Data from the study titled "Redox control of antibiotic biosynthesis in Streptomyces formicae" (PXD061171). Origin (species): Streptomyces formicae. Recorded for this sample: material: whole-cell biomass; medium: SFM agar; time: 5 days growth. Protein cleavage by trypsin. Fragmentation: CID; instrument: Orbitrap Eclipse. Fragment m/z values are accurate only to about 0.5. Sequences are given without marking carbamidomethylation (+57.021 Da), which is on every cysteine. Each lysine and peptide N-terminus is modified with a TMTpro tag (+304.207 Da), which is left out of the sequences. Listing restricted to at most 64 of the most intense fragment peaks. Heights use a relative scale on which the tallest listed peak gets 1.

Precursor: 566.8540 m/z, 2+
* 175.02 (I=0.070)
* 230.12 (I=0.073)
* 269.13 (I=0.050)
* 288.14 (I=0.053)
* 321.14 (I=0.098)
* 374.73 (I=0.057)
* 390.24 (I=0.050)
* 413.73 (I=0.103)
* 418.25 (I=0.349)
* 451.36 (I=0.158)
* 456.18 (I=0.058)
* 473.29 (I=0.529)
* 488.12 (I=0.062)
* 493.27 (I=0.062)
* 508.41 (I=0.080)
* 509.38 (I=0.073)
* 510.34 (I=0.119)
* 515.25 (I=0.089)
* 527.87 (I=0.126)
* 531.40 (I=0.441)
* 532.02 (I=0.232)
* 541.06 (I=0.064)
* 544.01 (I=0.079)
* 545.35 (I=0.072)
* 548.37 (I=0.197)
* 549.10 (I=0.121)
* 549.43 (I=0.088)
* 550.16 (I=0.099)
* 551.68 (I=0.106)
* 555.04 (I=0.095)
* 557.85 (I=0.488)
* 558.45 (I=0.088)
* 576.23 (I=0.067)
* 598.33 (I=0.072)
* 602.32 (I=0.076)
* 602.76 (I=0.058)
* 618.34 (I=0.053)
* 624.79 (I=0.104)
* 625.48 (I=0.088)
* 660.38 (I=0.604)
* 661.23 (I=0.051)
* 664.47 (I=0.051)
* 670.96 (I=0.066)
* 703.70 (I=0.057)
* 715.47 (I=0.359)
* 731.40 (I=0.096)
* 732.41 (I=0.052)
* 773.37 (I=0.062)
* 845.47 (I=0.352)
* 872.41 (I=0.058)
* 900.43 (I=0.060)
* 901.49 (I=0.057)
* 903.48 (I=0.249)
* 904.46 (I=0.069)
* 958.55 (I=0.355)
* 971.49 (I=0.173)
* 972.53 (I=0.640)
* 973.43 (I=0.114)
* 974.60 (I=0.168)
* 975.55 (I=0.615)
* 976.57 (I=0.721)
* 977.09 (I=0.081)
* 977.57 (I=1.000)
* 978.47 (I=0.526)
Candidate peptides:
1. LIEANLR | tentative
2. LLEANLR | tentative
The sequence fits with Ile and with Leu.
Precursor neutral mass: 1131.693 Da
Ion assignments, taking the likeliest candidate:
y1	175.02
y2	288.14
a1	390.24
b1	418.25
y4-NH3	456.18
y4	473.29
b2	531.40
prec-H2O(2+)	557.85
y5	602.32
b3	660.38
b3+i	661.23
y6	715.47
b4	731.40
b4+i	732.41
b5	845.47
b6	958.55